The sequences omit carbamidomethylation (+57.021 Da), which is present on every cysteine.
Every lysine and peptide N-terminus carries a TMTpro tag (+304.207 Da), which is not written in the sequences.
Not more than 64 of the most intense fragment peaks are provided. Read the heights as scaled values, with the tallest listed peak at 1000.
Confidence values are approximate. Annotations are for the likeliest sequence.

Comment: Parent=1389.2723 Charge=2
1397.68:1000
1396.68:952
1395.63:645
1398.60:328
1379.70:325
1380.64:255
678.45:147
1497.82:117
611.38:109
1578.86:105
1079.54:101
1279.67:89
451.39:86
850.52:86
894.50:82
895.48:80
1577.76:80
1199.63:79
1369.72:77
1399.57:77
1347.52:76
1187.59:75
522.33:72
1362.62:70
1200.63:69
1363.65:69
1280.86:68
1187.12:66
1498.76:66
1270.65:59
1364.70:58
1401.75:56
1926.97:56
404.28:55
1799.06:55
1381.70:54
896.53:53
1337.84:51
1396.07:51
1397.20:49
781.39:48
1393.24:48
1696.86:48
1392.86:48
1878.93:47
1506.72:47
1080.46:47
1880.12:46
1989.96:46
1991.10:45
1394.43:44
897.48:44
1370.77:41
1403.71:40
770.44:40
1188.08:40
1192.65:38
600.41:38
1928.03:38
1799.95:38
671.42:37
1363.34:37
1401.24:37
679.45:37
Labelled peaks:
404.28: b1
451.39: y1
522.33: y2
600.41: b3
671.42: b4
678.45: y4
679.45: y4 isotope
770.44: b5
850.52: y6
1079.54: y8
1080.46: y8 isotope
1187.12: y21^2+
1192.65: y9
1199.63: b9
1200.63: b9 isotope
1270.65: b10
1279.67: y10
1280.86: y10 isotope
1369.72: b11
1370.77: b11 isotope
1379.70: p-H2O^2+
1497.82: b12
1498.76: b12 isotope
1506.72: y12
1577.76: y13
1799.06: b15
1799.95: b15 isotope
1878.93: y16
1880.12: y16 isotope
1926.97: b16
1928.03: b16 isotope
1989.96: y17-NH3
1991.10: y17-NH3 isotope
Likeliest peptide: VPVAVQGEDAVQSLTQGDGVAK picked at isotope +1 [90%]
Mods: only the fixed ones; Elemental formula: C108[13C]14H204N28[15N]4O40; Monoisotopic mass: 2775.5264 Da; Share of listed intensity explained: 33%; Bond coverage: 16 of 21; Measured neutral mass: 2776.530 Da (M+1 peak)

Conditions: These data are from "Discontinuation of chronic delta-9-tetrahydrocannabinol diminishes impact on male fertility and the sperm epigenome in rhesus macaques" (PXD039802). Source organism: Macaca mulatta. Sample conditions: run type: fraction series; material: seminal fluid; mixed conditions: pre-THC, moderate THC, heavy THC and post-discontinuation samples plus pooled reference. Proteolysis was carried out with trypsin. MS used: Orbitrap Fusion. Fragments were measured at unit resolution, so match them within 0.5 m/z.